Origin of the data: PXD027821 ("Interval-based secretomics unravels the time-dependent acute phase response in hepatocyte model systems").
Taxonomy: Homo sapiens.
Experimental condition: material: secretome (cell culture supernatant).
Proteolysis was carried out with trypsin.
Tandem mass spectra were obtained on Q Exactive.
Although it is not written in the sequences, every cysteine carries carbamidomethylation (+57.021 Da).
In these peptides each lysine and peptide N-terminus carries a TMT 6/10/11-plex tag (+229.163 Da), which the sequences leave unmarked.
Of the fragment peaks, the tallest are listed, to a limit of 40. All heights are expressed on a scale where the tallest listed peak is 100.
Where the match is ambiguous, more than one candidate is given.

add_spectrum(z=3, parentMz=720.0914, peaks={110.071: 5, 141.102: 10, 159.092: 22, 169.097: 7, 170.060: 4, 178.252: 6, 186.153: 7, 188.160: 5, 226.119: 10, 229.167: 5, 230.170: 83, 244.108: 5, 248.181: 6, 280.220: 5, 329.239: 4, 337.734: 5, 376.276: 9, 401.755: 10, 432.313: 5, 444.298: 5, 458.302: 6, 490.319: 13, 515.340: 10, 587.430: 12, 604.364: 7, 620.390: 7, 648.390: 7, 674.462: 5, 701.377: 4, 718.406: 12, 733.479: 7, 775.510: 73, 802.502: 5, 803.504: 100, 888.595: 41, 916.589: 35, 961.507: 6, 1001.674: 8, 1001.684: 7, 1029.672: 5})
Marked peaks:
m/z 141.102: internal-PA-CO
m/z 159.092: immonium W
m/z 169.097: internal-PA
m/z 226.119: internal-PAG
m/z 230.170: whole tag
m/z 244.108: internal-GW
m/z 337.734: b_2++
m/z 376.276: y_1
m/z 490.319: y_2
m/z 515.340: b_5++
m/z 587.430: b_1
m/z 604.364: y_3
m/z 674.462: b_2
m/z 701.377: y_4-NH3
m/z 718.406: y_4
m/z 775.510: a_3
m/z 803.504: b_3
m/z 888.595: a_4
m/z 916.589: b_4
m/z 961.507: y_6
m/z 1001.674: a_5
m/z 1029.672: b_5
Interpretation: KSELLPAGWNNNK
Match confidence: 99%
PTMs: only the fixed ones; Error: +0.4 ppm; Matched intensity: 82%; Protein's organism: Homo sapiens; Precursor neutral mass: 2157.252 Da; Order not fixed by the main ion series: P6-A7, G8-W9